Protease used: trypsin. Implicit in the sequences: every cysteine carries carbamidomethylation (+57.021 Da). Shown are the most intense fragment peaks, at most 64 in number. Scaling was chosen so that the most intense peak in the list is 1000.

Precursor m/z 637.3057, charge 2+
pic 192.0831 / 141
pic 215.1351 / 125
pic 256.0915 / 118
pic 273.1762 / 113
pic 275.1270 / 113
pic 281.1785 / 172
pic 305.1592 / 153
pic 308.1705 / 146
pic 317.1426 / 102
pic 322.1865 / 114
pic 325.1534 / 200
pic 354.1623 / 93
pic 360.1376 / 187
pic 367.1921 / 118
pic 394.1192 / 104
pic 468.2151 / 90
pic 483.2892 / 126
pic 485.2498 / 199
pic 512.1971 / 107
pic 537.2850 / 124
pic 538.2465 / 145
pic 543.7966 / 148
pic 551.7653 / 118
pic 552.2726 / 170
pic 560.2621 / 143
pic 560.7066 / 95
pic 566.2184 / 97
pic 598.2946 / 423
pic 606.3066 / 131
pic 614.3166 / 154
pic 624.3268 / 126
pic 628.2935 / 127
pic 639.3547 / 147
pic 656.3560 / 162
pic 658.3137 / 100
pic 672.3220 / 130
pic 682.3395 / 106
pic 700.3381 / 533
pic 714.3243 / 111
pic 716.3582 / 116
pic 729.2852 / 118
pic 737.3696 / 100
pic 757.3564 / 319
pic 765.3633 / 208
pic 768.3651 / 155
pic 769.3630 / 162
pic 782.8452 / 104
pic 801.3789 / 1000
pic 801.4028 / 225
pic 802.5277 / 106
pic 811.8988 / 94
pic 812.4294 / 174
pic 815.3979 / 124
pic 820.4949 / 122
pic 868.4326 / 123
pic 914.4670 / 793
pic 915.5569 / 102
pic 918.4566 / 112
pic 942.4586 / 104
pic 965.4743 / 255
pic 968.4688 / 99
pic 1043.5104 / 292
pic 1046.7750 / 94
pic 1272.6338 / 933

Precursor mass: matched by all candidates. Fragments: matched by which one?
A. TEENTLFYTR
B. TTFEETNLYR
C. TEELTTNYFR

C. The number of matched b and y ions is 3 for A, 0 for B and 7 for C.

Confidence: very high
What each peak is: 305.1592 = y_2-NH3; 317.1426 = internal-TTN; 322.1865 = y_2; 360.1376 = b_3; 468.2151 = y_3-NH3; 485.2498 = y_3; 628.2935 = p-H2O²⁺; 700.3381 = y_5; 801.3789 = y_6; 914.4670 = y_7; 1043.5104 = y_8